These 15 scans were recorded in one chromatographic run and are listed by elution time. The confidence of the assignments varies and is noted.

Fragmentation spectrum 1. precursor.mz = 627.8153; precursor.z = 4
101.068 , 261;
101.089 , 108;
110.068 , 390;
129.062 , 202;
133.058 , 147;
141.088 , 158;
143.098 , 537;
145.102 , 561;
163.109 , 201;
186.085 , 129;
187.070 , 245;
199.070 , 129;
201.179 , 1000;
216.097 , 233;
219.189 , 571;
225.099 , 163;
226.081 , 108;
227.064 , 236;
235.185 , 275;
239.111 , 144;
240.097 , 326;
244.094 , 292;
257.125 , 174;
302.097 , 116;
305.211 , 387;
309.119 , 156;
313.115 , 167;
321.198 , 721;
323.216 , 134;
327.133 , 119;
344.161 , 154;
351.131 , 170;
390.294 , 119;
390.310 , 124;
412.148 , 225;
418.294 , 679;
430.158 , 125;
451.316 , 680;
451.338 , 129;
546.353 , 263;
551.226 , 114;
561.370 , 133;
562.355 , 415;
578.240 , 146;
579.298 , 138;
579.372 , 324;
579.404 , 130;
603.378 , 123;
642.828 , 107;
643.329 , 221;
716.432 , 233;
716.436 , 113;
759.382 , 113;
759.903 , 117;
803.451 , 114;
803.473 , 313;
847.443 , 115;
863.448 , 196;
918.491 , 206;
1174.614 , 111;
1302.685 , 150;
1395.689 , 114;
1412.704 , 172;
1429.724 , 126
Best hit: no reliable match

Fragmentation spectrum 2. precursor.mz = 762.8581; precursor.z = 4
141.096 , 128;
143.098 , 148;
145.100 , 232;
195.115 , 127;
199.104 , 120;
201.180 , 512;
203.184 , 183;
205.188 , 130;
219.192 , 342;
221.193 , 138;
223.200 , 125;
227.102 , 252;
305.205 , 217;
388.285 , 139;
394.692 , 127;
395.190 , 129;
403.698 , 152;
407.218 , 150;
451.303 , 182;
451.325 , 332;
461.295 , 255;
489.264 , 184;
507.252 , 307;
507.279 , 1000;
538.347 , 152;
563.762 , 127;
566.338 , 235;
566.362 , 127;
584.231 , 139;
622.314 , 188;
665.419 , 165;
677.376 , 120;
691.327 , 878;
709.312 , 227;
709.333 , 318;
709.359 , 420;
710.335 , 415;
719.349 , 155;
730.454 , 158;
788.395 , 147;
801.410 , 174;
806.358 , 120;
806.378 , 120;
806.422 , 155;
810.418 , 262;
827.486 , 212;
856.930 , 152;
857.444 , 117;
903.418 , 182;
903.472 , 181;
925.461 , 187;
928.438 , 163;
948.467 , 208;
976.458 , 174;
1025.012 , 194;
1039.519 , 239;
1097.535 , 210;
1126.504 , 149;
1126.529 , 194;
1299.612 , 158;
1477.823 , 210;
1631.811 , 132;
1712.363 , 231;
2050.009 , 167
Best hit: (itraq8)-SDDSPPPPPPPSSSSSVSNN(deam)DEDK(itraq8) (confidence 75%) or (itraq8)-SDDSPPPPPPPSSSSSVSN(deam)NDEDK(itraq8) (confidence 15%)
The fragments leave the site open.
Peak identities (first sequence): y1 = 451.325 | b2-H2O = 489.264 | b2 = 507.279 | y7(2+) = 563.762 | y2 = 566.338 | y3-H2O = 677.376 | b4-H2O = 691.327 | b4 = 709.333 | b5 = 806.378 | y4 = 810.418 | y16(2+) = 976.458 | b8 = 1097.535 | y7 = 1126.529 | b14-H2O = 1631.811

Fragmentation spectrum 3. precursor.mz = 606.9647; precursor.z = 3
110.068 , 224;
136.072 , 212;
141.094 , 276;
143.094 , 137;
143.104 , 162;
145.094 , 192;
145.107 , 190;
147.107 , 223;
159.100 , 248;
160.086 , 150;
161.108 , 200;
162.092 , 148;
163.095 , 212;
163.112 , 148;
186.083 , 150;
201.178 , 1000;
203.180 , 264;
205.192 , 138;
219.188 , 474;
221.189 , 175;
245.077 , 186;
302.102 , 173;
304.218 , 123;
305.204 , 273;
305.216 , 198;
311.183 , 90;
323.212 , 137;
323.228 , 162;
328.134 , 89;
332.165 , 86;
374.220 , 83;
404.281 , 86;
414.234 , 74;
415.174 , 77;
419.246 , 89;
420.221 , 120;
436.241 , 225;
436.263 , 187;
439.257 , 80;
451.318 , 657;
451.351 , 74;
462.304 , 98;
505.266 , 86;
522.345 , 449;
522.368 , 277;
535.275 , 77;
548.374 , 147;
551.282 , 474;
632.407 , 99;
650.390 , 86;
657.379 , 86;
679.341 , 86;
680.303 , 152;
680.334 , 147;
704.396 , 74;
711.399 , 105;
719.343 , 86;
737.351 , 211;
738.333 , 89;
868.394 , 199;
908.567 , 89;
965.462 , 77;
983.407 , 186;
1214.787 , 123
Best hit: (itraq8)-MN(deam)EGMDEGQAK(itraq8) (confidence 99%)
Modifications: an iTRAQ 8-plex tag on the N-terminus, deamidation on N2 and an iTRAQ 8-plex tag on K11
Calculated monoisotopic mass: 1817.8749 Da
Mass error: -1.4 ppm
Matched intensity: 23%
Bond coverage: 8 of 10
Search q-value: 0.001
Peak identities: cleaved tag = 305.216 | b1 = 436.263 | y1 = 451.318 | y2 = 522.368 | b2 = 551.282 | y3-H2O = 632.407 | b3 = 680.334 | b4-H2O = 719.343 | b4 = 737.351 | b5 = 868.394 | b6 = 983.407

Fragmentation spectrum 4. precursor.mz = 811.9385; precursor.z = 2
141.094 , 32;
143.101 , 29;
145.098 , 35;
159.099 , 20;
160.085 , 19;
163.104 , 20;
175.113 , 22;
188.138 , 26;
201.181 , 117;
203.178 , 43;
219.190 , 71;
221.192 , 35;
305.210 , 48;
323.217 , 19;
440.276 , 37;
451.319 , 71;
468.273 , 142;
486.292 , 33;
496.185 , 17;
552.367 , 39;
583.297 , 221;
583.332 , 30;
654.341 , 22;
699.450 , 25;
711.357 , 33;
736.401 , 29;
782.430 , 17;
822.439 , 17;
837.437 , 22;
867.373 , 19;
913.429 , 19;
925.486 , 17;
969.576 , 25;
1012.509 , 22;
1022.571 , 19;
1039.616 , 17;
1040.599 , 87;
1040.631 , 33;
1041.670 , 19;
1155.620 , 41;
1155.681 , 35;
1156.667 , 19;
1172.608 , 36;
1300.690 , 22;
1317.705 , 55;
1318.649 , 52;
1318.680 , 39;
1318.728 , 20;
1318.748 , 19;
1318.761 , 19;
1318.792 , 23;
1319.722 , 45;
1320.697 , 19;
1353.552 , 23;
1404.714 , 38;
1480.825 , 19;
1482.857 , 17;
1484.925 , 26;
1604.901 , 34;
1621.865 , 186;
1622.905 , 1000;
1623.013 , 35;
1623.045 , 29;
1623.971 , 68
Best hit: (itraq8)-YN(deam)AGVNFTK(itraq8) (confidence 99%)
Modifications: an iTRAQ 8-plex tag on the N-terminus, deamidation on N2 and an iTRAQ 8-plex tag on K9
Calculated monoisotopic mass: 1621.8925 Da
Mass error: -18.5 ppm
Matched intensity: 52%
Bond coverage: 6 of 8
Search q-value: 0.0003
Peak identities: cleaved tag = 305.210 | a1 = 440.276 | y1 = 451.319 | b1 = 468.273 | y2 = 552.367 | b2 = 583.297 | b3 = 654.341 | b4 = 711.357 | y6 = 969.576 | y7 = 1040.599 | y8 = 1155.620 | b8 = 1172.608 | p = 1622.905

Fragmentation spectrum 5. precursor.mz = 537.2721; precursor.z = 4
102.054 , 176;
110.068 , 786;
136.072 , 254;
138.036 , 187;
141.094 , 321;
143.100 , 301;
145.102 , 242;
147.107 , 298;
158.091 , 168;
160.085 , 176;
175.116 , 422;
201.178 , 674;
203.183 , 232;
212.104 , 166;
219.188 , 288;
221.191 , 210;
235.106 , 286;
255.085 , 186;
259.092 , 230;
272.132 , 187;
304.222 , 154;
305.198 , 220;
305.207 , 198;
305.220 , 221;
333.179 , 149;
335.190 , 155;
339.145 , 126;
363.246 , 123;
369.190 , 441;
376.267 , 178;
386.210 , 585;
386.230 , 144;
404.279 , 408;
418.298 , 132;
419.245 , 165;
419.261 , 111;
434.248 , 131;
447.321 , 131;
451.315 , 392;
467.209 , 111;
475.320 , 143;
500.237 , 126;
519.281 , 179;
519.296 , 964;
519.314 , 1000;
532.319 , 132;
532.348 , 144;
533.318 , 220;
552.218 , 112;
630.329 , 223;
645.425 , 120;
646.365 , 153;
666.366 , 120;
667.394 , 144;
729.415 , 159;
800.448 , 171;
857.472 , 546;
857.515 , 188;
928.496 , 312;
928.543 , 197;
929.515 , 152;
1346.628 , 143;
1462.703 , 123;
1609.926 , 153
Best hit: (itraq8)-VDFEGN(deam)GGHAGAVLMPNR (confidence 50%) or (itraq8)-VDFEGNGGHAGAVLMPNR via the M+1 peak (confidence 40%)
The 1 Da shift has two readings: isotope or deamidation.
Peak identities (first sequence): imm(E) = 102.054 | imm(H) = 110.068 | y1-NH3 = 158.091 | y1 = 175.116 | y2-NH3 = 272.132 | y3-NH3 = 369.190 | y3 = 386.210 | b1 = 404.279 | y4-NH3 = 500.237 | b2 = 519.314 | y5 = 630.329 | b3 = 666.366 | y6 = 729.415 | y7 = 800.448 | y8 = 857.472 | y9 = 928.496 | b11 = 1346.628 | y15-H2O = 1462.703

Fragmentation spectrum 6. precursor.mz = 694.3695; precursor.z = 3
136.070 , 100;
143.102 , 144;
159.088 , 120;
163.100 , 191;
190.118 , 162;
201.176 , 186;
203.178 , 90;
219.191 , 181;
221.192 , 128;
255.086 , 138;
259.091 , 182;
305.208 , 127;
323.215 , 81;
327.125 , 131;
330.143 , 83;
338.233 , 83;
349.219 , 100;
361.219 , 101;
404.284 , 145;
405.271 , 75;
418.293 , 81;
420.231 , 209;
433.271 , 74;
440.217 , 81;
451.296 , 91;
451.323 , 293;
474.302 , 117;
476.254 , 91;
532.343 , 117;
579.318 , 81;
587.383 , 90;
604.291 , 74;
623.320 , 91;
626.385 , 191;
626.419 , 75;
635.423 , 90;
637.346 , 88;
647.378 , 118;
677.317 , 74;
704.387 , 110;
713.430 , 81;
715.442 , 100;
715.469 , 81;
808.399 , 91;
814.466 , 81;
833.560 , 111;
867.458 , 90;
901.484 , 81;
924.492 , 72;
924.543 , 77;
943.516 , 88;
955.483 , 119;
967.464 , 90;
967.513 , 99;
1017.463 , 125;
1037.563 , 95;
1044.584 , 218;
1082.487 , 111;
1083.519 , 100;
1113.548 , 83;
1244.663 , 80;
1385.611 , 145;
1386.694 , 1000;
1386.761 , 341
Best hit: (itraq8)-VQN(deam)GYGLTETSPVIAAR (confidence 90%)
Modifications: an iTRAQ 8-plex tag on the N-terminus and deamidation on N3
Calculated monoisotopic mass: 2080.1107 Da
Mass error: -11.6 ppm
Matched intensity: 15%
Bond coverage: 10 of 16
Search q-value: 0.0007
Peak identities: b1 = 404.284 | b2 = 532.343 | b3 = 647.378 | b4 = 704.387 | y7 = 713.430 | y8 = 814.466 | b5 = 867.458 | b6 = 924.492 | y9 = 943.516 | b7 = 1037.563 | y10 = 1044.584

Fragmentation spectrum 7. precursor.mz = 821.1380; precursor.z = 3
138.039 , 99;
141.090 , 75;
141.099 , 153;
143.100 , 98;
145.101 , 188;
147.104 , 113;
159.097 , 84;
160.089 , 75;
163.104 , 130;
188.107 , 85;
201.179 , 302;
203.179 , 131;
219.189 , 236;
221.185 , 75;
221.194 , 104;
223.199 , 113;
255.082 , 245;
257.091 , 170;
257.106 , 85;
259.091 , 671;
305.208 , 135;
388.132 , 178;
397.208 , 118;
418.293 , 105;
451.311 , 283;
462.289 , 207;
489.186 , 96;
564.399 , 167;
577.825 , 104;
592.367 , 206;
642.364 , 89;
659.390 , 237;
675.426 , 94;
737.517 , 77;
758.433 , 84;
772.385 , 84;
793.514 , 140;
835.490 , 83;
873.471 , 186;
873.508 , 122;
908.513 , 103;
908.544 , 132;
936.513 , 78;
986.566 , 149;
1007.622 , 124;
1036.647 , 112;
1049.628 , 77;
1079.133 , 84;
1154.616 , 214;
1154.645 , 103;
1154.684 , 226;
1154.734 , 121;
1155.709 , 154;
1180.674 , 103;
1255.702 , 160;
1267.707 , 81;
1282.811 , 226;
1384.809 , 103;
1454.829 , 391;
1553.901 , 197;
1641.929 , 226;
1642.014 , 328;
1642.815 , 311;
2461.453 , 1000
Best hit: (itraq8)-K(itraq8)GELFVGDVN(deam)TQLK(itraq8) (confidence 85%) or (itraq8)-K(itraq8)GELFVGDVNTQLK(itraq8) via the M+1 peak (confidence 10%)
The 1 Da shift has two readings: isotope or deamidation.
Modifications: an iTRAQ 8-plex tag on the N-terminus, an iTRAQ 8-plex tag on K1, deamidation on N10 and an iTRAQ 8-plex tag on K14
Calculated monoisotopic mass: 2460.4356 Da
Mass error: -17.6 ppm
Matched intensity: 23%
Bond coverage: 10 of 13
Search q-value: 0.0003
Peak identities (first sequence): cleaved tag = 305.208 | y1 = 451.311 | b3(2+) = 462.289 | y2 = 564.399 | b5(2+) = 592.367 | y3-NH3 = 675.426 | b1 = 737.517 | y4 = 793.514 | y5 = 908.544 | y6 = 1007.622 | b4 = 1036.647 | b6 = 1282.811 | b8 = 1454.829 | b9 = 1553.901

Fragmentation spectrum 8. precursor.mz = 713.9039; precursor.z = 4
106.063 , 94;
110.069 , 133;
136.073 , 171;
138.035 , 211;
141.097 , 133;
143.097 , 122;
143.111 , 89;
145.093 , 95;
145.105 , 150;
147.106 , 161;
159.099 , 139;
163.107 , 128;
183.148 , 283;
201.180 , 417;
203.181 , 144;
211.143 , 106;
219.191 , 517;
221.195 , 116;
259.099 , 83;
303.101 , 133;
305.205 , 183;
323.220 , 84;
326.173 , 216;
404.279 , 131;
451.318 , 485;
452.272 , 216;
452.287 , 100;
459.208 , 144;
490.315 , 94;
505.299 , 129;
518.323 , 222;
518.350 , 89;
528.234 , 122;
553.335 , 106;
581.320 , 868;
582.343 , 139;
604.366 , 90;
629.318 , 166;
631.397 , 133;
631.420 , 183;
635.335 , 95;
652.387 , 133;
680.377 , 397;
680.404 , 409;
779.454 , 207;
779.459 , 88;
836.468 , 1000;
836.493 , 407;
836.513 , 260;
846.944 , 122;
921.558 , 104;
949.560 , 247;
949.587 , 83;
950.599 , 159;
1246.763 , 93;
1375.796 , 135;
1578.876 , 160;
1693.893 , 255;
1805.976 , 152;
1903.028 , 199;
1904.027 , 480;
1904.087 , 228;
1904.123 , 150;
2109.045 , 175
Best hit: (itraq8)-FEVVGIPLDSDEESFK(itraq8)K(itraq8) via the M+1 peak (confidence 99%)
Modifications: an iTRAQ 8-plex tag on the N-terminus, an iTRAQ 8-plex tag on K16 and an iTRAQ 8-plex tag on K17
Calculated monoisotopic mass: 2850.5783 Da
Matched intensity: 33%
Bond coverage: 11 of 16
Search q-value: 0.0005
Peak identities: int(PLD) = 326.173 | y1 = 451.318 | b1 = 452.287 | int(PLDSD) = 528.234 | a2 = 553.335 | b2 = 581.320 | a3 = 652.387 | b3 = 680.404 | b4 = 779.459 | b5 = 836.493 | y9(2+) = 846.944 | b6 = 949.560 | y5 = 1246.763 | y6 = 1375.796 | y10 = 1805.976 | y11 = 1903.028 | y11 isotope = 1904.027

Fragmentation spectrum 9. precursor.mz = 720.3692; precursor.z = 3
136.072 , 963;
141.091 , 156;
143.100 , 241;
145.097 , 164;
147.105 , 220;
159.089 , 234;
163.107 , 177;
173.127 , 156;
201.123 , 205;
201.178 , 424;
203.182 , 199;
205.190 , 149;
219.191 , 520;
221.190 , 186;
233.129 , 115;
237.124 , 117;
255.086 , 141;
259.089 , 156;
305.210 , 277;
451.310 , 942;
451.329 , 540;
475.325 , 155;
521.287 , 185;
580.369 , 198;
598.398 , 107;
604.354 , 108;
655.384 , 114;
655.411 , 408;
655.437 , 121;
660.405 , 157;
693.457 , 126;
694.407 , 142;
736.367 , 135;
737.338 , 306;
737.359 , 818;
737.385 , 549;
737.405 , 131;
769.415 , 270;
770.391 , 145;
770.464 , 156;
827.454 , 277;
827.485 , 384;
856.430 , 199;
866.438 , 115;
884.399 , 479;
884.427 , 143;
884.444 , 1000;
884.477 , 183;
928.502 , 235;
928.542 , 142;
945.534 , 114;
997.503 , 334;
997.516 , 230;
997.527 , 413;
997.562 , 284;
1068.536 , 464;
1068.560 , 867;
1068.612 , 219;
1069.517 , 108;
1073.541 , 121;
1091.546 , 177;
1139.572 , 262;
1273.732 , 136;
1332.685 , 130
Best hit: (itraq8)-N(deam)Q(deam)STFFLSAYDGAK(itraq8) (confidence 45%)
Peak identities: cleaved tag = 305.210 | a2 = 521.287 | y4 = 694.407 | b4 = 737.359 | a5 = 856.430 | b5 = 884.427 | y6 = 928.502 | y7-H2O = 997.527

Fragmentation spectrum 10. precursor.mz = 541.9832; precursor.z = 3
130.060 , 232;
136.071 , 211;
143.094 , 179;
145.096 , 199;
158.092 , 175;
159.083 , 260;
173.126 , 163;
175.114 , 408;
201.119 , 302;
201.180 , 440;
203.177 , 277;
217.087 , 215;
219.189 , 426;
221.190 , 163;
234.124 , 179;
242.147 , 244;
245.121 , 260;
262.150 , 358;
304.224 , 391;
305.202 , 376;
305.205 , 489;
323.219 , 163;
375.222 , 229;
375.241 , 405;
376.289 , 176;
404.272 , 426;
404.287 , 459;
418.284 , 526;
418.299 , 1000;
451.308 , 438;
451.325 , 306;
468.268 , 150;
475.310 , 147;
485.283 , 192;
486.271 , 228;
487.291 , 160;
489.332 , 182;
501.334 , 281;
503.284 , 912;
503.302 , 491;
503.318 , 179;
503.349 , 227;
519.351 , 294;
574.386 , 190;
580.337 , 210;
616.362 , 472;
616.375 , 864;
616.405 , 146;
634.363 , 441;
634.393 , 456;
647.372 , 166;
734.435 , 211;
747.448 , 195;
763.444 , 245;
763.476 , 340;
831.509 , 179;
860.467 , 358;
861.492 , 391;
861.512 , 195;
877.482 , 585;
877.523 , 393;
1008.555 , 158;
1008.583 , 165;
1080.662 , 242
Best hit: (itraq8)-LTN(deam)LNFLQISR (confidence 99%)
Modifications: an iTRAQ 8-plex tag on the N-terminus and deamidation on N3
Calculated monoisotopic mass: 1622.9299 Da
Mass error: -1.3 ppm
Matched intensity: 37%
Bond coverage: 9 of 10
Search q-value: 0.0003
Peak identities: y1-NH3 = 158.092 | y2-NH3 = 245.121 | y2 = 262.150 | y3 = 375.241 | b1 = 418.299 | y4-H2O = 485.283 | y4-NH3 = 486.271 | b2-H2O = 501.334 | y4 = 503.302 | b2 = 519.351 | b3-H2O = 616.362 | y5 = 616.375 | b3 = 634.363 | b4 = 747.448 | y6 = 763.444 | y7-NH3 = 860.467 | b5 = 861.492 | y7 = 877.482 | b6 = 1008.555

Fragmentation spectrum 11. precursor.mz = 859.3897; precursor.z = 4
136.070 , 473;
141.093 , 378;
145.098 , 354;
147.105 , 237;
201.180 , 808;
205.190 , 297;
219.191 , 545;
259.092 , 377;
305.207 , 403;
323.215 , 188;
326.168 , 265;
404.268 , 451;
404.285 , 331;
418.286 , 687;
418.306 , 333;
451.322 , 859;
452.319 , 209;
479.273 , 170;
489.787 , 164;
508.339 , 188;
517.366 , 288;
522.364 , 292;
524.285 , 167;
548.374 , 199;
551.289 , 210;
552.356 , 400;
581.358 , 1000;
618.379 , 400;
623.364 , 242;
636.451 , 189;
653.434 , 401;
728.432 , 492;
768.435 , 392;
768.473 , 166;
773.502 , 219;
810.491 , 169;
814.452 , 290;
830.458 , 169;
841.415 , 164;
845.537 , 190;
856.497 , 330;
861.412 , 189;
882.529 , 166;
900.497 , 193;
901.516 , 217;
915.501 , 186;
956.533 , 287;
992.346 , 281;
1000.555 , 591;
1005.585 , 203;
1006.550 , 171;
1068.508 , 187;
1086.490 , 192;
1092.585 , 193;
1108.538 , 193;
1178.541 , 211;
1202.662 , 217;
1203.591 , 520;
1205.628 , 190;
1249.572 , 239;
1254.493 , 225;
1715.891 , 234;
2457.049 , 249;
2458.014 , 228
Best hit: (itraq8)-LYFQTMDPDHEDNFDFDPLDTTK(itraq8) + a sodium ion in place of a proton (+21.982 Da) (site open) (confidence 40%)
Peak identities: int(PLD) = 326.168 | y1 = 451.322 | y6(2+) = 489.787 | y2 = 552.356 | b2 = 581.358 | b3 = 728.432 | y4 = 768.435 | b4 = 856.497 | b7 = 1203.591 | b17 = 2457.049

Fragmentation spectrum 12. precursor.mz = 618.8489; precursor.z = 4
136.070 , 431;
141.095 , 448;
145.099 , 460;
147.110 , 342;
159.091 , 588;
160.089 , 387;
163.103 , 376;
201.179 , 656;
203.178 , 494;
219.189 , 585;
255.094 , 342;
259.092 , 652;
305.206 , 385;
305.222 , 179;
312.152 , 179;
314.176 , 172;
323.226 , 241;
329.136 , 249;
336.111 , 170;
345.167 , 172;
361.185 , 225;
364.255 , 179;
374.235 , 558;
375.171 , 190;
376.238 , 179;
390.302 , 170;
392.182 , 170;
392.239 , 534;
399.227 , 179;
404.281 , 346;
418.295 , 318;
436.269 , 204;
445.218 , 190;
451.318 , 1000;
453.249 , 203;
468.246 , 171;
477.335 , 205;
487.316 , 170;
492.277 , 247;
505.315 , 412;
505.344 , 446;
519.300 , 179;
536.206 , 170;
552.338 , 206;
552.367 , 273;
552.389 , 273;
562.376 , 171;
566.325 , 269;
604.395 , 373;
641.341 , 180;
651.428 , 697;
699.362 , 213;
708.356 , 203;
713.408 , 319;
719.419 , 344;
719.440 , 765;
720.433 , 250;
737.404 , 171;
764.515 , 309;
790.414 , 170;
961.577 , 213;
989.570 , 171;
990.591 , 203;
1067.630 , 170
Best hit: (itraq8)-SLVDVGGGVGAVMNM(ox)IVTK(itraq8) via the M+1 peak (confidence 45%) or (itraq8)-SLVDVGGGVGAVM(ox)NMIVTK(itraq8) via the M+1 peak (confidence 40%) or (itraq8)-SLVDVGGGVGAVM(ox)N(deam)MIVTK(itraq8) (confidence 5%)
Peak identities (first sequence): a1 = 364.255 | b1 = 392.239 | y1 = 451.318 | a2 = 477.335 | b2-H2O = 487.316 | y2 = 552.367 | b3 = 604.395 | y3 = 651.428 | b4 = 719.419 | y4 = 764.515 | y13-NH3(2+) = 790.414 | b8 = 989.570

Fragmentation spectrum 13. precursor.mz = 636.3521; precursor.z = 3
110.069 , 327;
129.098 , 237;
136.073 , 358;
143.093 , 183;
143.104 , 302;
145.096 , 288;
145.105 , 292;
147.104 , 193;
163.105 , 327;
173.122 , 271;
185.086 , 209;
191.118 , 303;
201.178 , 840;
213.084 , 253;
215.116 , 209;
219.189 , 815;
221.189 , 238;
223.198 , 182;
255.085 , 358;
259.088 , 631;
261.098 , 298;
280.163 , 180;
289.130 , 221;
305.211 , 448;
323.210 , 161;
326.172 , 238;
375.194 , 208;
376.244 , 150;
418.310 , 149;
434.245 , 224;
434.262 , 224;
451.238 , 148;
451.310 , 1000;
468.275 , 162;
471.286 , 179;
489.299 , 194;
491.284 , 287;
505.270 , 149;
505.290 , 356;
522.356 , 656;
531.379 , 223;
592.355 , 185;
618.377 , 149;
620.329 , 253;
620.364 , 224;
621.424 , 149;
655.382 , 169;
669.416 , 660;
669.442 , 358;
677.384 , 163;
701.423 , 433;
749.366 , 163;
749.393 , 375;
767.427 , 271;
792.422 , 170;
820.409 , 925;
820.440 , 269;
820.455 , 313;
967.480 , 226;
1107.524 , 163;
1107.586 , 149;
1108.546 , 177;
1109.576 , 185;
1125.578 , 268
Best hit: (itraq8)-PSMEAFASIFAK(itraq8) (confidence 99%)
Modifications: an iTRAQ 8-plex tag on the N-terminus and an iTRAQ 8-plex tag on K12
Calculated monoisotopic mass: 1906.0484 Da
Mass error: -7.3 ppm
Matched intensity: 30%
Bond coverage: 9 of 11
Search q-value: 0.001
Peak identities: cleaved tag = 305.211 | y1 = 451.310 | b2-H2O = 471.286 | b2 = 489.299 | y2 = 522.356 | a3 = 592.355 | b3 = 620.329 | y3 = 669.416 | b4 = 749.393 | a5 = 792.422 | b5 = 820.409 | b6 = 967.480 | b8-H2O = 1107.524 | b8 = 1125.578

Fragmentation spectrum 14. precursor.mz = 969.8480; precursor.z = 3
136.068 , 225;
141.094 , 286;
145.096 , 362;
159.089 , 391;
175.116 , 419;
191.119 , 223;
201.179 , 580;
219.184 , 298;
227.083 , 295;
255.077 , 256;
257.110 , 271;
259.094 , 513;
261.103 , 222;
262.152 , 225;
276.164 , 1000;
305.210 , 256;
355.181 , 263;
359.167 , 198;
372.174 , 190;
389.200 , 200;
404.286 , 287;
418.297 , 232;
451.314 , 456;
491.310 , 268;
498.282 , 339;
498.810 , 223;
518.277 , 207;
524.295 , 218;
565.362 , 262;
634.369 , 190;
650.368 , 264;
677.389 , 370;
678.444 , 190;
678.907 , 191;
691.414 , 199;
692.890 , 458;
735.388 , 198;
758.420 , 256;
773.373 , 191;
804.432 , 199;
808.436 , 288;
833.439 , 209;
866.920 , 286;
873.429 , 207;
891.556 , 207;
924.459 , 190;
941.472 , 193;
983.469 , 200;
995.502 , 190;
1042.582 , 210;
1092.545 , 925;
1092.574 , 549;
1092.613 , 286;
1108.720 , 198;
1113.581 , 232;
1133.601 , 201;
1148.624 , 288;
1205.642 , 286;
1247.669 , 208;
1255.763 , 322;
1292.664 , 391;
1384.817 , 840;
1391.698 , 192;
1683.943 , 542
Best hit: (itraq8)-K(itraq8)EELFEMVSIPAWFTVDTR via the M+1 peak (confidence 99%)
Modifications: an iTRAQ 8-plex tag on the N-terminus and an iTRAQ 8-plex tag on K1
Calculated monoisotopic mass: 2905.5509 Da
Matched intensity: 34%
Bond coverage: 10 of 18
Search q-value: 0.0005
Peak identities: imm(W) = 159.089 | y1 = 175.116 | y2 = 276.164 | cleaved tag = 305.210 | int(EEL) = 372.174 | b6(2+) = 692.890 | b7(2+) = 758.420 | y7 = 924.459 | y8 = 995.502 | y9 = 1092.545 | y10 = 1205.642 | b5 = 1255.763 | y11 = 1292.664 | b6 = 1384.817 | b9-H2O = 1683.943

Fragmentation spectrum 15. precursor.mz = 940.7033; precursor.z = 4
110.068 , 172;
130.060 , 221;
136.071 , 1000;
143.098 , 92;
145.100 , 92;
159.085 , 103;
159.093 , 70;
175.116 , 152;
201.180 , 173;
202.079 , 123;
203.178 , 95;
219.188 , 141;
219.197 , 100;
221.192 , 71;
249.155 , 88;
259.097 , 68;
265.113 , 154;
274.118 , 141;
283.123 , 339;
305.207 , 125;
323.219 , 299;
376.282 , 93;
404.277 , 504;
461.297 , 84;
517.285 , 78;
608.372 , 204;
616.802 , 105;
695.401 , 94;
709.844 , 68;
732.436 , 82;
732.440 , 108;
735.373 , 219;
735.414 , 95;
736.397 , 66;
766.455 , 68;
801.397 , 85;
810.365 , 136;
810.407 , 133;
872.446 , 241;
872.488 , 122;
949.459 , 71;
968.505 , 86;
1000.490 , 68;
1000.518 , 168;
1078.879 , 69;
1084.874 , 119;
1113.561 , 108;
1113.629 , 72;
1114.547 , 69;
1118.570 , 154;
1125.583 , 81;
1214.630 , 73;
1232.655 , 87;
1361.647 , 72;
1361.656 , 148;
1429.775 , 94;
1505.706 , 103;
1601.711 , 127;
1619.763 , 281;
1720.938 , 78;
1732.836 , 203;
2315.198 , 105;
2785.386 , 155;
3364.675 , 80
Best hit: (itraq8)-VRGDEQENEGSNIFSGFAQEFLQHAFQVDR via the M+1 peak (confidence 85%)
Modifications: an iTRAQ 8-plex tag on the N-terminus
Calculated monoisotopic mass: 3757.8028 Da
Matched intensity: 29%
Bond coverage: 14 of 29
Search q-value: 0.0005
Peak identities: y1 = 175.116 | a1 = 376.282 | b1 = 404.277 | b8(2+) = 616.802 | b10(2+) = 709.844 | b4 = 732.436 | y6 = 735.373 | y7 = 872.446 | y8 = 1000.490 | y9 = 1113.561 | b7 = 1118.570 | b8-H2O = 1214.630 | b9 = 1361.656 | b11 = 1505.706 | b12 = 1619.763 | b13 = 1732.836

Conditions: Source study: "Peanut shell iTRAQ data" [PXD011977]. organism=Arachis hypogaea. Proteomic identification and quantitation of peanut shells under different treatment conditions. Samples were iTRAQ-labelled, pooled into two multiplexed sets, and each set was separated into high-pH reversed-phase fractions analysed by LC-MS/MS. Experimental condition: run type: fraction series; material: shell; extract: high-pH reversed-phase peptide fraction; itraq channels: mixed treatment conditions. The proteins underwent trypsin digestion. Spectra were acquired on TripleTOF 5600.